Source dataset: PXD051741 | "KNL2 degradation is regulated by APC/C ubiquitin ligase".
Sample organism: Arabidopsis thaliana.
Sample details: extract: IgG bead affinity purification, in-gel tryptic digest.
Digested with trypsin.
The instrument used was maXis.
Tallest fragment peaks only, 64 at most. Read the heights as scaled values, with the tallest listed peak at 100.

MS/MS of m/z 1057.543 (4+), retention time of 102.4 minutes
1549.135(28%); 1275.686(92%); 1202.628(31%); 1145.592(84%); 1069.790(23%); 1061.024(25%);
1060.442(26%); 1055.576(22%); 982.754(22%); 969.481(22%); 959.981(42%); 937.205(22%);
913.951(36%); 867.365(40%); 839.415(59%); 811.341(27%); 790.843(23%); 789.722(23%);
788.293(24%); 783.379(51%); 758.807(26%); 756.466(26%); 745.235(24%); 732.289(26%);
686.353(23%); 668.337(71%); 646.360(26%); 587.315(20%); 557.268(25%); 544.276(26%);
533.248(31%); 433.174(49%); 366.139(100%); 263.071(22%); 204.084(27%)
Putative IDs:
  DM[Oxidation]GIVTSFQNILDNIFIPLFEATVDPDSHPQLHVFLK 60%
  other 40%
Matched peaks: 263.071: b(2) | 433.174: b(4) | 756.466: y(6) | 1145.592: y(20)^2 | 1275.686: y(22)^2